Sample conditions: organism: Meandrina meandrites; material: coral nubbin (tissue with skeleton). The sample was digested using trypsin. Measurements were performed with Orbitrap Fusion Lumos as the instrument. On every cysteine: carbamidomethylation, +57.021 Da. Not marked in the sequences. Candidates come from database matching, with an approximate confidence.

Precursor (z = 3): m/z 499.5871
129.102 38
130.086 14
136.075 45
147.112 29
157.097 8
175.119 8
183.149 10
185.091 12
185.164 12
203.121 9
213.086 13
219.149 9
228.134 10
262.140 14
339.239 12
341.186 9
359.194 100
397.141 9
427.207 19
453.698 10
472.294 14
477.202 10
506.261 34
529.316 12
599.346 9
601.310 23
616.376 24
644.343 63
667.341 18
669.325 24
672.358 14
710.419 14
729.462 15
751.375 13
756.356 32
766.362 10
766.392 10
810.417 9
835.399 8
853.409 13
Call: KMVIGDPSYFPDK 99%
Mods: none; Mass error: +0.9 ppm; Intensity explained: 67%; Bond coverage: 9 of 12; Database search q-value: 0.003; Measured neutral mass: 1495.739 Da; Residues the ladder does not order: K1-I4
Fragment assignments:
y3	359.194
b6	644.343
immonium Y	136.075
y1-H2O	129.102
y4	506.261
y6	756.356
y1	147.112
y5	669.325
y7++	427.207
y1-NH3	130.086
b4	472.294
y2	262.140
y7	853.409
internal DP	213.086
internal PS	185.091
b5	529.316
b8-H2O	810.417
y3-H2O	341.186
y7-H2O	835.399
internal PS-CO	157.097